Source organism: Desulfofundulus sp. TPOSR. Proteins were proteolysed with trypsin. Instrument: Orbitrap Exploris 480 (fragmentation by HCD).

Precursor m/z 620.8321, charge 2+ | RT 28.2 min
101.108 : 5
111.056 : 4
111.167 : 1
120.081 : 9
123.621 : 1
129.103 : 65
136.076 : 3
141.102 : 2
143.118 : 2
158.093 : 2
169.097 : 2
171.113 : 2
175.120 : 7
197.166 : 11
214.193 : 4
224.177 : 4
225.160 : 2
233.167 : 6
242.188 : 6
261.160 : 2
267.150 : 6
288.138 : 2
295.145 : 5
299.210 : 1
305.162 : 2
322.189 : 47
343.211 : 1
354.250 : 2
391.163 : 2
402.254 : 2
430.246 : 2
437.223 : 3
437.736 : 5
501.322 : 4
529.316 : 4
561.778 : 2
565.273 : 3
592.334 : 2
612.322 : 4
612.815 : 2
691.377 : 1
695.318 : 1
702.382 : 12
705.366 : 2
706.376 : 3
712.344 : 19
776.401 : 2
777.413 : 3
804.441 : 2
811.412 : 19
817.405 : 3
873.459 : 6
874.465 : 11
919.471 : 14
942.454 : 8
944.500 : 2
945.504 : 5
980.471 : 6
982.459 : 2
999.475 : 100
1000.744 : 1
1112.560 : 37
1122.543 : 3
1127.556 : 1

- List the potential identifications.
  KIGMVFQDFR
Probability correct: 99%
Competing matches: none

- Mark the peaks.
  y1	175.120
y2	322.189
y4	565.273
y5	712.344
y6	811.412
y7	942.454
y8	999.475
y9	1112.560
b2	242.188
b3	299.210
b4	430.246
b5	529.316
b7	804.441
b8	919.471
y1-NH3	158.093
y2-NH3	305.162
y5-NH3	695.318
y8-NH3	982.459
b2-H2O	224.177
b2-NH3	225.160
a1	101.108
a2	214.193
a4	402.254
a5	501.322
precursor-NH3^2	612.322
internal IG-CO	143.118
internal IG	171.113
internal GMV	288.138
internal FQD	391.163
imm(F)	120.081